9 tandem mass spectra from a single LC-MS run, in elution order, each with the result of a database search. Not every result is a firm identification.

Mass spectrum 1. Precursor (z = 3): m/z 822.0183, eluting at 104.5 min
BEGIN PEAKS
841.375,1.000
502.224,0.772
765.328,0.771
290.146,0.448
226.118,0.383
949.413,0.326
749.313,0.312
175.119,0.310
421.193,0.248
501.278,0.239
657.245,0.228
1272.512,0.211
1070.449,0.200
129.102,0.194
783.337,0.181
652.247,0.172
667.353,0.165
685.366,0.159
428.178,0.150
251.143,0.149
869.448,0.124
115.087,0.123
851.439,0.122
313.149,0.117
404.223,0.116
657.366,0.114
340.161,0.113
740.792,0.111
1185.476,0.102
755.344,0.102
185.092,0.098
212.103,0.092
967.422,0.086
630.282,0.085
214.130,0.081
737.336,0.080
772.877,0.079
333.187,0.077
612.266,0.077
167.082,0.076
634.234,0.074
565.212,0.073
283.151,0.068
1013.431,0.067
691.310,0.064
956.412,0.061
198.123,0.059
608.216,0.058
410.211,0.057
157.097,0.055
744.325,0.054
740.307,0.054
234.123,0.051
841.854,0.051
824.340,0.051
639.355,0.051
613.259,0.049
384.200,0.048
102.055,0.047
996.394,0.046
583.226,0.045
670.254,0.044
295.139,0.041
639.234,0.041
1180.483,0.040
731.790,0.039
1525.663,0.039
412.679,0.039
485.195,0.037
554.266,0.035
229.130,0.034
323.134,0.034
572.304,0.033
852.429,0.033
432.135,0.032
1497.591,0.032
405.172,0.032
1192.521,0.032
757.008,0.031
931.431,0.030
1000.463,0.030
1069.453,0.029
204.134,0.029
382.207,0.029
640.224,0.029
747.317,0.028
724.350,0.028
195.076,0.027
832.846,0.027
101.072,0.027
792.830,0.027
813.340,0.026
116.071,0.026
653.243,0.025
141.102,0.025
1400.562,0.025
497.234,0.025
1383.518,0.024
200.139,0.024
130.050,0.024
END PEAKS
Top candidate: RGS[+79.9663]TTSIPSPQSDGGDPNQPDDR, fairly high / RGST[+79.9663]TSIPSPQSDGGDPNQPDDR, very low
The site of the modification is ambiguous.
PTMs: phosphorylation on S3 | Calculated mass: 2463.0300 Da | Error: +1.3 ppm | From protein: Nucleotidyltransferase MB21D2 (MB21D2, Q8IYB1) | Residues whose order the peaks leave open: R1-G2, S3-T5
Fragment matches for the first candidate: 101.072 (imm. Q), 157.097 (internal-PS-CO), 167.082 (internal-PS-H2O), 175.119 (y1), 185.092 (internal-PS), 198.123 (internal-PQ-CO), 212.103 (internal-PN), 214.130 (b2), 226.118 (internal-PQ), 283.151 (b3-H3PO4), 290.146 (y2), 295.139 (internal-SPQ-H2O), 313.149 (internal-SPQ), 340.161 (internal-PNQ), 384.200 (b4-H3PO4), 405.172 (y3), 412.679 (y7-NH3^2), 421.193 (y7^2), 428.178 (internal-PQSD), 485.195 (y4-NH3), 497.234 (internal-PSPQS), 502.224 (y4), 565.212 (b5-H2O), 583.226 (b5), 612.266 (y5-H2O), 613.259 (y5-NH3), 630.282 (y5), 652.247 (b6-H2O), 670.254 (b6), 685.366 (b7-H3PO4), 740.307 (y14-H2O^2), 740.792 (y14-NH3^2), 744.325 (y6), 749.313 (y14^2), 755.344 (a7), 765.328 (b7-H2O), 783.337 (b7), 792.830 (y15^2), 832.846 (y16-NH3^2), 841.375 (y7), 869.448 (b9-H3PO4), 949.413 (b9-H2O), 956.412 (y8), 967.422 (b9), 996.394 (y9-NH3), 1013.431 (y9), 1070.449 (y10), 1185.476 (y11), 1272.512 (y12), 1400.562 (y13)

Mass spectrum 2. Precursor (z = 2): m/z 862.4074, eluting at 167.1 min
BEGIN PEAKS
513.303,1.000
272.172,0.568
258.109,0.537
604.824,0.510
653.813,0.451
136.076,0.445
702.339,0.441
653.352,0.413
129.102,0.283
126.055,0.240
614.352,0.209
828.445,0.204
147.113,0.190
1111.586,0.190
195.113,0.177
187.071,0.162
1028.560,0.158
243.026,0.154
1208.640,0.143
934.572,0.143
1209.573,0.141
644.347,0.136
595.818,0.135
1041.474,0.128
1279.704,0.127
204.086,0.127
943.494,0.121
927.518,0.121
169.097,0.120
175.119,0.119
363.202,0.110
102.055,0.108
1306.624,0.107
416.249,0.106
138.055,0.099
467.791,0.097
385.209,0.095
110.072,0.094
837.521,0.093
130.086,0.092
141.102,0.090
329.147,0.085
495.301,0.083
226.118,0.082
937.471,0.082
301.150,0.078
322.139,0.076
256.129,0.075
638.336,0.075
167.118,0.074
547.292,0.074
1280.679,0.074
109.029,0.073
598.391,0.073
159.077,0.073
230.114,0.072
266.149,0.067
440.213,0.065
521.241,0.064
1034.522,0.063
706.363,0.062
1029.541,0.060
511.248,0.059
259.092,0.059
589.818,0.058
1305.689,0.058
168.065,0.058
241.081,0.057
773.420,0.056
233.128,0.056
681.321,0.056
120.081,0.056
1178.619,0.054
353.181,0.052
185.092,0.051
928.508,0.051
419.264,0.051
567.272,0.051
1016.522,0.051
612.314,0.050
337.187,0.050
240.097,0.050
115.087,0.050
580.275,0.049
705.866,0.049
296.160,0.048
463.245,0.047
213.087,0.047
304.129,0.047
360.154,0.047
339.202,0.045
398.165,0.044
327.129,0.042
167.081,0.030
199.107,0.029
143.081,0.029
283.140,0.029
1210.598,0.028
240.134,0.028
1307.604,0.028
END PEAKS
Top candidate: ADAAS[+79.9663]SLTVDVTPPTAK, low / ADAASS[+79.9663]LTVDVTPPTAK, low
The site of the modification is ambiguous.
From protein: Golgi reassembly-stacking protein 2 (GORASP2, Q9H8Y8)
Fragment matches for the first candidate: 129.102 (y1-H2O), 130.086 (y1-NH3), 147.113 (y1), 159.077 (a2), 187.071 (b2), 230.114 (a3), 240.097 (b3-H2O), 258.109 (b3), 296.160 (internal-TPP), 301.150 (a4), 329.147 (b4), 398.165 (b5-H3PO4), 416.249 (y4), 513.303 (y5), 614.352 (y6), 828.445 (y8), 927.518 (y9), 1028.560 (y10), 1210.598 (b13-H3PO4)

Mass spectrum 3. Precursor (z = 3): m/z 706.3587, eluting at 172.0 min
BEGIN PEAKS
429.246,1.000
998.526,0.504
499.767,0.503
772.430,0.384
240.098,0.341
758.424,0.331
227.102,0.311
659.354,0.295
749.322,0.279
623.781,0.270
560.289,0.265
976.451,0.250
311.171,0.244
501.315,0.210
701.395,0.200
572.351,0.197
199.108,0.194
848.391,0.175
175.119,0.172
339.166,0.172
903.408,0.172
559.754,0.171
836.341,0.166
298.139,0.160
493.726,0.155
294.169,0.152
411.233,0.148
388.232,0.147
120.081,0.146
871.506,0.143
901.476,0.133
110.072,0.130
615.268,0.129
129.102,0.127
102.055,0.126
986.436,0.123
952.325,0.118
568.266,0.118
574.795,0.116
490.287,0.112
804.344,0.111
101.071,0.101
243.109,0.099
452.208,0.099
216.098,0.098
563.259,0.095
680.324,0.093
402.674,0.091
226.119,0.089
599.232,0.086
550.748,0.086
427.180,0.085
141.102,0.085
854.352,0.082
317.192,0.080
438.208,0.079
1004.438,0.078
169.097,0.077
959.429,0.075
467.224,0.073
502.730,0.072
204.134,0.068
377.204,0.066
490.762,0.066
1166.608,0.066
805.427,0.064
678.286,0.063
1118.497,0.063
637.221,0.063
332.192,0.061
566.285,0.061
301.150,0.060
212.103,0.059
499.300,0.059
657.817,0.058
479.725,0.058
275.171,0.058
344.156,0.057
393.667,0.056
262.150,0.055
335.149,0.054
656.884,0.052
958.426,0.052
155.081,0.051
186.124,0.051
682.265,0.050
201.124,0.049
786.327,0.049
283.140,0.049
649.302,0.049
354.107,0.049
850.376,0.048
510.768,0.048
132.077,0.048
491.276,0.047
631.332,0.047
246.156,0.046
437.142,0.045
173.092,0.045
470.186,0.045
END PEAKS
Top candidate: RHT[+79.9663]LSEVTNQLVVMPGAGK, fairly high / RHTLS[+79.9663]EVTNQLVVMPGAGK, very low
The site of the modification is ambiguous.
PTMs: phosphorylation on T3 | Calculated mass: 2116.0500 Da | Error: +2.0 ppm | From protein: Serine/threonine-protein kinase SIK2 (SIK2, Q9H0K1) | Residues whose order the peaks leave open: R1-H2, T3-E6, G18-K19
Fragment matches for the first candidate: 101.071 (imm. Q), 102.055 (imm. E), 110.072 (imm. H), 129.102 (y1-H2O), 186.124 (y2-H2O), 204.134 (y2), 226.119 (internal-PGA), 275.171 (y3), 283.140 (internal-PGAG), 294.169 (b2), 332.192 (y4), 344.156 (internal-TNQ), 377.204 (b3-H3PO4), 393.667 (b6-H2O^2), 402.674 (b6^2), 429.246 (y5), 452.208 (b7^2), 490.287 (b4-H3PO4), 493.726 (b8-H2O^2), 502.730 (b8^2), 510.768 (b9-H3PO4^2), 550.748 (b9-H2O^2), 559.754 (b9^2), 560.289 (y6), 574.795 (b10-H3PO4^2), 615.268 (b10-NH3^2), 623.781 (b10^2), 631.332 (b11-H3PO4^2), 659.354 (y7), 680.324 (b11^2), 758.424 (y8), 786.327 (b6-H2O), 804.344 (b6), 805.427 (b7-H3PO4), 871.506 (y9), 903.408 (b7), 986.436 (b8-H2O), 1118.497 (b9)

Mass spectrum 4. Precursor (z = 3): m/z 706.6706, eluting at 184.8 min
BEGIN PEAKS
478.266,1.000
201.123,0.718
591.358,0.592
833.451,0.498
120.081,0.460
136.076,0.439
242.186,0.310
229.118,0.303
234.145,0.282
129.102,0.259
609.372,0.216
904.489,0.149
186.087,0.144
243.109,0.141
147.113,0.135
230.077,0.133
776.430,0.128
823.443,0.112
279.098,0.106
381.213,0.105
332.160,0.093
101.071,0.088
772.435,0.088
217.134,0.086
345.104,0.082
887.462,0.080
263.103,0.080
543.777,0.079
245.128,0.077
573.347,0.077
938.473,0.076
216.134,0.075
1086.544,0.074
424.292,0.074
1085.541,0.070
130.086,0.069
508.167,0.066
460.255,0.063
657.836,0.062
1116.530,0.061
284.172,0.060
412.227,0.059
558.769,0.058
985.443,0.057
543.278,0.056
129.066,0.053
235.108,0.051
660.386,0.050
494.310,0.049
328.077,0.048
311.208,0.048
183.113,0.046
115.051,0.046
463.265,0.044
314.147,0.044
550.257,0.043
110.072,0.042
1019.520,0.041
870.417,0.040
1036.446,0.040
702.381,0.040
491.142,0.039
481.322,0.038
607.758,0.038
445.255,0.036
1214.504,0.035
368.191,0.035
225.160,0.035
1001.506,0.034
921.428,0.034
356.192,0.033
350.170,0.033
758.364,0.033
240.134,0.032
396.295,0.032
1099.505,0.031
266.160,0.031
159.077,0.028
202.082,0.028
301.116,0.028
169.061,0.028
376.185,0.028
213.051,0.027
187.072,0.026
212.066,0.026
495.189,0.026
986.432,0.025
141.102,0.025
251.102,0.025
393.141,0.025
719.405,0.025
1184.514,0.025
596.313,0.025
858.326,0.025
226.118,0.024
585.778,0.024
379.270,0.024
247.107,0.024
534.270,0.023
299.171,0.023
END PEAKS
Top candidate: KLS[+79.9663]LGQYDNDAGGQLPFSK, high
PTMs: phosphorylation on S3 | Calculated mass: 2116.9831 Da | Error: +3.3 ppm | From protein: Tensin-3 (TNS3, Q68CZ2) | Residues whose order the peaks leave open: K1-L2, S3-Y7, Q14-L15
Fragment matches: 101.071 (imm. Q), 115.051 (internal-GG), 120.081 (imm. F), 129.066 (internal-AG), 129.102 (y1-H2O), 130.086 (y1-NH3), 136.076 (imm. Y), 147.113 (y1), 159.077 (internal-DA-CO), 186.087 (internal-GQ), 187.072 (internal-DA), 202.082 (internal-DN-CO), 216.134 (y2-H2O), 217.134 (internal-PF-CO), 225.160 (b2-NH3), 230.077 (internal-DN), 234.145 (y2), 235.108 (internal-FS), 242.186 (b2), 243.109 (internal-GGQ), 245.128 (internal-PF), 251.102 (internal-YD-CO), 279.098 (internal-YD), 299.171 (internal-LGQ), 301.116 (internal-NDA), 311.208 (b3-H3PO4), 314.147 (internal-AGGQ), 332.160 (internal-PFS), 345.104 (internal-DND), 356.192 (internal-GGQL), 381.213 (y3), 393.141 (internal-YDN), 424.292 (b4-H3PO4), 460.255 (y4-H2O), 478.266 (y4), 508.167 (internal-YDND), 558.769 (b10-H3PO4^2), 607.758 (b10^2), 609.372 (b6-H3PO4), 702.381 (y6-NH3), 719.405 (y6), 772.435 (b7-H3PO4), 776.430 (y7), 833.451 (y8), 870.417 (b7), 887.462 (b8-H3PO4), 904.489 (y9), 985.443 (b8), 1001.506 (b9-H3PO4), 1019.520 (y10), 1116.530 (b10-H3PO4), 1214.504 (b10)

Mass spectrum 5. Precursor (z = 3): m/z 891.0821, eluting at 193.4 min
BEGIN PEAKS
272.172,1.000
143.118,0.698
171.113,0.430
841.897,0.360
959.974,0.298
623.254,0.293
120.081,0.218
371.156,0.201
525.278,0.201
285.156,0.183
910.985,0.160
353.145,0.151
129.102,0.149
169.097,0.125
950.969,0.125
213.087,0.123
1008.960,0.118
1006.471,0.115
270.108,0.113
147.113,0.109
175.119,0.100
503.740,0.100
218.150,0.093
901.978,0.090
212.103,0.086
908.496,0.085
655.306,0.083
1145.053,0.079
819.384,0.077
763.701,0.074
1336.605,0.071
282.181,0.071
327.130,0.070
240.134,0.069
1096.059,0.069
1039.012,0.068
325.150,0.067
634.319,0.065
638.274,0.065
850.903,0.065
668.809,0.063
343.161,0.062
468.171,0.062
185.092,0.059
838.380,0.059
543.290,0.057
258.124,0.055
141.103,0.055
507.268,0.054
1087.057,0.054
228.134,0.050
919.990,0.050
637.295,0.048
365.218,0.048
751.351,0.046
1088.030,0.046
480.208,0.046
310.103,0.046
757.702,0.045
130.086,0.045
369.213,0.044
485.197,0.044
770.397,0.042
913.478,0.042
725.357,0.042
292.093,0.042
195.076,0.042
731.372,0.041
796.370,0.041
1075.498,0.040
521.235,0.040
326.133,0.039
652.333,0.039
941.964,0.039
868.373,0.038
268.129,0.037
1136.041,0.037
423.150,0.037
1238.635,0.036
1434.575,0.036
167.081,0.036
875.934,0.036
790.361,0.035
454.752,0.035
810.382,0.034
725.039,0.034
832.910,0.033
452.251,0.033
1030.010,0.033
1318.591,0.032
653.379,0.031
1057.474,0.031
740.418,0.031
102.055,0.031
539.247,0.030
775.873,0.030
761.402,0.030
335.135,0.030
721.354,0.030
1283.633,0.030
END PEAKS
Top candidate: GLNPDGTPALSTLGGFS[+79.9663]PASKPSS[+79.9663]PR, fairly high / GLNPDGTPALSTLGGFS[+79.9663]PASKPS[+79.9663]SPR, very low
The site of the modification is ambiguous.
PTMs: phosphorylation on S17 and phosphorylation on S24 | Calculated mass: 2670.2092 Da | Error: +5.7 ppm | From protein: Cyclin-L1 (CCNL1, Q9UK58) | Residues whose order the peaks leave open: G1-L2, P4-T7, P8-L10, S11-L13, G14-S17, P18-A19, P22-S24
Fragment matches for the first candidate: 120.081 (imm. F), 141.103 (internal-PA-CO), 143.118 (a2), 167.081 (internal-PS-H2O), 169.097 (internal-PA), 171.113 (b2), 175.119 (y1), 185.092 (internal-PS), 212.103 (internal-NP), 213.087 (internal-PD), 228.134 (internal-LN), 268.129 (b3-NH3), 270.108 (internal-PDG), 272.172 (y2), 282.181 (internal-PAL), 285.156 (b3), 327.130 (internal-NPD), 369.213 (internal-PALS), 371.156 (internal-PDGT), 454.752 (y9-H3PO4^2), 480.208 (b5-NH3), 503.740 (y9^2), 525.278 (y5-H3PO4), 539.247 (internal-PDGTPA), 623.254 (y5), 637.295 (b7-H2O), 638.274 (b7-NH3), 653.379 (y6-H3PO4), 655.306 (b7), 668.809 (y13-H3PO4^2), 751.351 (y6), 775.873 (y15-H3PO4^2), 819.384 (y16-H3PO4^2), 838.380 (y7), 868.373 (y16^2), 875.934 (y17-H3PO4^2), 908.496 (y9-H3PO4), 959.974 (y19-H3PO4^2), 1006.471 (y9), 1008.960 (y19^2), 1039.012 (y21-H3PO4^2), 1075.498 (y10-H3PO4), 1145.053 (y23-H3PO4^2), 1336.605 (y13-H3PO4), 1434.575 (y13)

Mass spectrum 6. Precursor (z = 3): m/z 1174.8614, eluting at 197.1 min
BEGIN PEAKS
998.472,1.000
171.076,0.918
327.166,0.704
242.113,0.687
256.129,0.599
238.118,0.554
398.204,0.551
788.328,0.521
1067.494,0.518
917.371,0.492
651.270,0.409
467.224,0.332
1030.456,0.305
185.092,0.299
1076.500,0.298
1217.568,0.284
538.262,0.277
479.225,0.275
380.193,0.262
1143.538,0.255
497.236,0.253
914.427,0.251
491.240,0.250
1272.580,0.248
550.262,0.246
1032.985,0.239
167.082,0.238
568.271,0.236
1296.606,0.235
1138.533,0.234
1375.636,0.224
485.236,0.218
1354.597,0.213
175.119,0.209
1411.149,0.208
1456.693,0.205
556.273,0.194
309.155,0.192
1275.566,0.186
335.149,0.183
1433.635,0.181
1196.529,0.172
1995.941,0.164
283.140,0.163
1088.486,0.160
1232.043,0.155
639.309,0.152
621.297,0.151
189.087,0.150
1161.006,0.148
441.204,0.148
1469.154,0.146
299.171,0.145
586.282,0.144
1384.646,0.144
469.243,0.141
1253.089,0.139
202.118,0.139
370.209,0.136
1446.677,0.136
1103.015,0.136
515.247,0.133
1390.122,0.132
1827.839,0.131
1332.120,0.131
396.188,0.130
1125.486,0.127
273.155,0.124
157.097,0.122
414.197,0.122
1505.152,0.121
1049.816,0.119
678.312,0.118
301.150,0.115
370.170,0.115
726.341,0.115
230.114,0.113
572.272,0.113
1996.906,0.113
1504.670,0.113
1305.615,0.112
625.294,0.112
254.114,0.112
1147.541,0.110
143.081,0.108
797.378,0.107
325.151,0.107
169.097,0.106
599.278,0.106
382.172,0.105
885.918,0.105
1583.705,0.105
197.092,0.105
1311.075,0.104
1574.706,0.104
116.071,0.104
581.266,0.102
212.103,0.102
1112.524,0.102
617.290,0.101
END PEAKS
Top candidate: STAPSAAASASASAAASS[+79.9663]PAGGGAEALELLEHC[+57.0215]GVC[+57.0215]R, high
PTMs: phosphorylation on S18, carbamidomethylation on C33 and carbamidomethylation on C36 | Calculated mass: 3521.5552 Da | Error: +2.0 ppm | From protein: Transcription intermediary factor 1-beta (TRIM28, Q13263) | Residues whose order the peaks leave open: S1-T2, S5-A6, S17-S18, P19-A20, G22-E25, A26-L27, G34-V35
Fragment matches: 143.081 (internal-AA), 157.097 (internal-GV), 167.082 (internal-PS-H2O), 169.097 (internal-AP), 171.076 (b2-H2O), 175.119 (y1), 185.092 (internal-PS), 189.087 (b2), 212.103 (internal-SAA-H2O), 230.114 (internal-SAA), 238.118 (internal-APS-H2O), 242.113 (b3-H2O), 256.129 (internal-APS), 283.140 (internal-PAGG), 301.150 (internal-SAAA), 327.166 (internal-APSA), 335.149 (y2), 380.193 (internal-LEH), 398.204 (internal-PSAAA), 485.236 (internal-PSAAAS), 491.240 (y4), 497.236 (b6-H2O), 515.247 (b6), 568.271 (b7-H2O), 572.272 (y9^2), 586.282 (b7), 639.309 (b8-H2O), 651.270 (y5), 726.341 (b9-H2O), 788.328 (y6), 797.378 (b10-H2O), 885.918 (y16^2), 914.427 (y17^2), 917.371 (y7), 998.472 (y19^2), 1030.456 (y8), 1032.985 (y20-H3PO4^2), 1076.500 (y21-H3PO4^2), 1088.486 (y34^3), 1125.486 (y21^2), 1143.538 (y9), 1147.541 (y23-H3PO4^2), 1161.006 (y22^2), 1196.529 (y23^2), 1232.043 (y24^2), 1272.580 (y10), 1275.566 (y25^2), 1305.615 (y27-H3PO4^2), 1311.075 (y26^2), 1354.597 (y27^2), 1384.646 (y29-H3PO4^2), 1390.122 (y28^2), 1433.635 (y29^2), 1456.693 (y12), 1469.154 (y30^2), 1504.670 (y31^2), 1574.706 (y33-H2O^2), 1583.705 (y33^2), 1827.839 (y17), 1995.941 (y19)

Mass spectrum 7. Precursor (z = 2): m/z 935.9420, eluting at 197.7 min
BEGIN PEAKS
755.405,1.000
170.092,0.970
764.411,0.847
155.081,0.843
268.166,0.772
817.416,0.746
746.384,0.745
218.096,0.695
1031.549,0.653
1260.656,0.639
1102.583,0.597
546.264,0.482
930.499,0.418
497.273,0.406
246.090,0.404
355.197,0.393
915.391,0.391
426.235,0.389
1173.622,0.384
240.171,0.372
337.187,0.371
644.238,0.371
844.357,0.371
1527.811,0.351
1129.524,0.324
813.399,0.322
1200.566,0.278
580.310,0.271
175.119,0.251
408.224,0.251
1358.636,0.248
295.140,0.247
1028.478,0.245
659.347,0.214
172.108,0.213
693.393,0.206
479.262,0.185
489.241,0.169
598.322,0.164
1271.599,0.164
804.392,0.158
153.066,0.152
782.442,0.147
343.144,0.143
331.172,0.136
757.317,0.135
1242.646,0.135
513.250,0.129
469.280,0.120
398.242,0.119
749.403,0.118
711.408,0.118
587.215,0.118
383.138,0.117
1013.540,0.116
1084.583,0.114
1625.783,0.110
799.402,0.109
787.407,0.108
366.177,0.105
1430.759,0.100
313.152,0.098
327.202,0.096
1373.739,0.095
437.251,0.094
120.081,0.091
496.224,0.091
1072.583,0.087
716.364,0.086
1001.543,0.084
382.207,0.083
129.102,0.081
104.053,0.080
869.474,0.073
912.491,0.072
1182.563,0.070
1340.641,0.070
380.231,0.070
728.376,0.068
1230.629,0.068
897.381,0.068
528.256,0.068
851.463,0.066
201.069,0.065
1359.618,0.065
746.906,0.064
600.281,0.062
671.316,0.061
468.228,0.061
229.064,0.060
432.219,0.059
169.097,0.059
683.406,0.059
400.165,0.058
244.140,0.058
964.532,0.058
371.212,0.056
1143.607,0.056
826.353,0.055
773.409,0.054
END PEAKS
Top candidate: NMPGLSAATLASLGGTSS[+79.9663]R, medium / NMPGLSAATLASLGGTS[+79.9663]SR, very low
The site of the modification is ambiguous.
From protein: Leucine-rich repeat flightless-interacting protein 1 (LRRFIP1, Q32MZ4)
Fragment matches for the first candidate: 104.053 (imm. M), 155.081 (internal-PG), 175.119 (y1), 218.096 (a2), 229.064 (b2-NH3), 244.140 (y2-H3PO4), 246.090 (b2), 268.166 (internal-PGL), 331.172 (y3-H3PO4), 343.144 (b3), 355.197 (internal-PGLS), 383.138 (b4-NH3), 400.165 (b4), 426.235 (internal-PGLSA), 432.219 (y4-H3PO4), 489.241 (y5-H3PO4), 496.224 (b5-NH3), 497.273 (internal-PGLSAA), 513.250 (b5), 546.264 (y6-H3PO4), 587.215 (y5), 600.281 (b6), 644.238 (y6), 659.347 (y7-H3PO4), 671.316 (b7), 746.384 (y8-H3PO4), 757.317 (y7), 764.411 (y17-H3PO4^2), 804.392 (y17-H2O^2), 813.399 (y17^2), 817.416 (y9-H3PO4), 826.353 (y8-H2O), 844.357 (y8), 897.381 (y9-H2O), 915.391 (y9), 930.499 (y10-H3PO4), 1028.478 (y10), 1031.549 (y11-H3PO4), 1102.583 (y12-H3PO4), 1129.524 (y11), 1173.622 (y13-H3PO4), 1200.566 (y12), 1260.656 (y14-H3PO4), 1271.599 (y13), 1358.636 (y14), 1373.739 (y15-H3PO4), 1430.759 (y16-H3PO4), 1527.811 (y17-H3PO4), 1625.783 (y17)

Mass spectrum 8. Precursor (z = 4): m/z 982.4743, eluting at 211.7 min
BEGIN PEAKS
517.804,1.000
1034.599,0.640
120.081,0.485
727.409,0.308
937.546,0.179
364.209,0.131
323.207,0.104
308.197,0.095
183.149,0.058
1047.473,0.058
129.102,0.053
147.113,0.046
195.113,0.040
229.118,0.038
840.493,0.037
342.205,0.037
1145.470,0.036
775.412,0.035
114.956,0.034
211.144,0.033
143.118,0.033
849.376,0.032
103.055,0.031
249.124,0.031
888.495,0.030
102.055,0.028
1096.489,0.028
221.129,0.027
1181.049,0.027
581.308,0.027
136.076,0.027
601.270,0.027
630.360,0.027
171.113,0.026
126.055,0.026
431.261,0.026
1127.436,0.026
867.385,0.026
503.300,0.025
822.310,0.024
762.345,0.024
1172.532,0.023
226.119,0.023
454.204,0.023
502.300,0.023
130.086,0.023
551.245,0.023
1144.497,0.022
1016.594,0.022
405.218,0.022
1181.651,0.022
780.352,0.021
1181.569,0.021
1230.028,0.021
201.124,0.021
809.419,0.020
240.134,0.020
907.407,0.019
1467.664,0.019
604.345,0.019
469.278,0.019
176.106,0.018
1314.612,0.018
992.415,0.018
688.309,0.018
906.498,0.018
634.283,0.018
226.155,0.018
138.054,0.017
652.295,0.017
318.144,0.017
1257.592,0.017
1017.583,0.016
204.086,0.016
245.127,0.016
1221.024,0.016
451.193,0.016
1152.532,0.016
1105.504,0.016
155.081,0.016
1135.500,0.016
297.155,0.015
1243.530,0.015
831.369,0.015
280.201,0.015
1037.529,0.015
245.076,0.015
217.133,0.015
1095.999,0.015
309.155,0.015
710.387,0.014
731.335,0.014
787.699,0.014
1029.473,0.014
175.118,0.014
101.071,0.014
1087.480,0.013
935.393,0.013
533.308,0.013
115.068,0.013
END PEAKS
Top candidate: FTSSQTQSPT[+79.9663]PPKPPS[+79.9663]PSFELGLSSFPPLPGAAGNLK, low / FTSSQTQS[+79.9663]PTPPKPPS[+79.9663]PSFELGLSSFPPLPGAAGNLK, very low / FTSSQTQSPT[+79.9663]PPKPPSPS[+79.9663]FELGLSSFPPLPGAAGNLK, very low / FTSSQTQSPTPPKPPS[+79.9663]PS[+79.9663]FELGLSSFPPLPGAAGNLK, very low
The site of the modification is ambiguous.
From protein: La-related protein 4B (LARP4B, Q92615)
Fragment matches for the first candidate: 101.071 (imm. Q), 102.055 (imm. E), 120.081 (imm. F), 129.102 (y1-H2O), 130.086 (y1-NH3), 143.118 (internal-LG-CO), 147.113 (y1), 155.081 (internal-PG), 171.113 (internal-LG), 183.149 (internal-PL-CO), 195.113 (internal-PP), 201.124 (internal-LS), 211.144 (internal-PL), 217.133 (internal-FP-CO), 221.129 (a2), 226.119 (internal-PGA), 226.155 (internal-PK), 245.127 (internal-FP), 249.124 (b2), 297.155 (internal-PGAA), 308.197 (internal-PPL), 318.144 (b3-H2O), 323.207 (internal-PPK), 364.209 (y8^2), 431.261 (y4), 469.278 (y10^2), 502.300 (y5), 517.804 (y11^2), 533.308 (internal-PPLPGA), 551.245 (b5), 630.360 (y7), 634.283 (b6-H2O), 652.295 (b6), 710.387 (y8-NH3), 727.409 (y8), 762.345 (b7-H2O), 780.352 (b7), 840.493 (y9), 849.376 (b8-H2O), 867.385 (b8), 937.546 (y10), 1034.599 (y11), 1047.473 (b10-H3PO4), 1095.999 (b20-H3PO4^2), 1127.436 (b10-H2O), 1152.532 (b21-H3PO4^2), 1181.049 (b22-H3PO4^2), 1221.024 (b22-H2O^2), 1230.028 (b22^2), 1467.664 (b13)

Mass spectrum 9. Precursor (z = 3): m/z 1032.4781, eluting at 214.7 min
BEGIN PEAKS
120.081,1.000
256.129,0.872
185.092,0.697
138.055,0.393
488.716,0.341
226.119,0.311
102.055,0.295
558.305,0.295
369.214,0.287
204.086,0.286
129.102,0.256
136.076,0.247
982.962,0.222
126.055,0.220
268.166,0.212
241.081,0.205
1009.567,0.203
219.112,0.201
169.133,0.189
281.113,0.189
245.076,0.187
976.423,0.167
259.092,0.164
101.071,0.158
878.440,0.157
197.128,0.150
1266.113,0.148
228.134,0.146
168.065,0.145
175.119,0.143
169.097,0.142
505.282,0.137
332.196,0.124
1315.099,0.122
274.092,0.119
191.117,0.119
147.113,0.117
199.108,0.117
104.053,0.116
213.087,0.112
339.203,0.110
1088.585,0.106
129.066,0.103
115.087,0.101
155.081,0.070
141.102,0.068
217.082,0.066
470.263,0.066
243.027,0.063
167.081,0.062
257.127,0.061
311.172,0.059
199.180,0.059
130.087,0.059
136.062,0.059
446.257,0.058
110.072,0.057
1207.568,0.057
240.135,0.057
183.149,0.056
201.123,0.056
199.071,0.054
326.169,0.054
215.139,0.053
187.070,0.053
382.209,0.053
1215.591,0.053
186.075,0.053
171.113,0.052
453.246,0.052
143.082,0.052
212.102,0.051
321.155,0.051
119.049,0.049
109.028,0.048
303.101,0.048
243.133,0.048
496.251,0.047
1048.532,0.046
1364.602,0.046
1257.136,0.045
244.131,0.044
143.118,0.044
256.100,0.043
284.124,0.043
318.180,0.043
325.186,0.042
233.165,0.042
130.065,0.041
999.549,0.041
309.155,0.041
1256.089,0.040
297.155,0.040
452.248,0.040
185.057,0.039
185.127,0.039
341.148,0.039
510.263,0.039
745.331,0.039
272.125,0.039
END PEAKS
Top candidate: [+42.0106]-AAAITDMADLEELSRLS[+79.9663]PLPPGS[+79.9663]PGSAAR, medium / [+42.0106]-AAAITDMADLEELS[+79.9663]RLSPLPPGS[+79.9663]PGSAAR, very low
The site of the modification is ambiguous.
From protein: Zinc finger protein AEBP2 (AEBP2, Q6ZN18)
Fragment matches for the first candidate: 102.055 (imm. E), 104.053 (imm. M), 167.081 (b2-H2O), 175.119 (y1), 185.092 (b2), 228.134 (a3), 256.129 (b3), 369.214 (b4), 452.248 (b5-H2O), 470.263 (b5), 488.716 (y10^2), 558.305 (y6), 878.440 (y10-H3PO4), 976.423 (y10), 1048.532 (y20-H3PO4^2), 1088.585 (y12-H3PO4), 1256.089 (y23^2)

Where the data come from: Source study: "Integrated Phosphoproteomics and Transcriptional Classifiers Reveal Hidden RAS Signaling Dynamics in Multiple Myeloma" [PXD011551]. The sample was obtained from Homo sapiens. The enzyme used for digestion was trypsin. Run on Q Exactive Plus, fragmented with HCD.